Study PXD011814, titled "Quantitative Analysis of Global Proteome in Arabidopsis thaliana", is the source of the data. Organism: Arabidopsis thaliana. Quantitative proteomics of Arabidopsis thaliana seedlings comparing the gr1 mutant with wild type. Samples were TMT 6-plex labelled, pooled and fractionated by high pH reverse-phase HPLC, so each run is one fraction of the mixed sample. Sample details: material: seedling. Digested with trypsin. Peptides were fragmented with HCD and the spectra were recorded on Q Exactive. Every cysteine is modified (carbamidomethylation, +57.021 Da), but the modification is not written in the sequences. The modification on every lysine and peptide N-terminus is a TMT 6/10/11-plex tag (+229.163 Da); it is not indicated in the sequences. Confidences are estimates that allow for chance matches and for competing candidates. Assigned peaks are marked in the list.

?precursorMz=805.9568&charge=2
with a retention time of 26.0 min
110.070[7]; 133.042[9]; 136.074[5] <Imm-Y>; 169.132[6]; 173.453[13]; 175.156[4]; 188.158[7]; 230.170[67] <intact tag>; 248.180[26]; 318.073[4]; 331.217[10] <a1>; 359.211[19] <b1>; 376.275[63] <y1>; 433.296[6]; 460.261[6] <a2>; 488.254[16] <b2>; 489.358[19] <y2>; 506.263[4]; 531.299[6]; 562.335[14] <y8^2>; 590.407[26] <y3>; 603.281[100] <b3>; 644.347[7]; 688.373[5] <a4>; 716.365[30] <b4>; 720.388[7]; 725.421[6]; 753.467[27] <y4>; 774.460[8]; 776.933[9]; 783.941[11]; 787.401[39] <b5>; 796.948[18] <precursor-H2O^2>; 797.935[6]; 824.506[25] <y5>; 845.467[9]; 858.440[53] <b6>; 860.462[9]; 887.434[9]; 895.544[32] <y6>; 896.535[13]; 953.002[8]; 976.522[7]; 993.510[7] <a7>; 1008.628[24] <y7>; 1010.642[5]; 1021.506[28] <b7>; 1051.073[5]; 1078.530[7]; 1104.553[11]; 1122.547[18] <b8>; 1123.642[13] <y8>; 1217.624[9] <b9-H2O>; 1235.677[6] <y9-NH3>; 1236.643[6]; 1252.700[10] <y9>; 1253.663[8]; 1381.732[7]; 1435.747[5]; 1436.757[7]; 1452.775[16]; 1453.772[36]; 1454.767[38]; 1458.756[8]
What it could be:
1. EEDIAAYTIK, firm
Mods: only the fixed ones
Monoisotopic mass: 1609.8969 Da
Error: +1.3 ppm
Matched intensity: 66%
Cleavages seen: 9 of 9
Measured neutral mass: 1609.899 Da
Order not shown by the fragments: none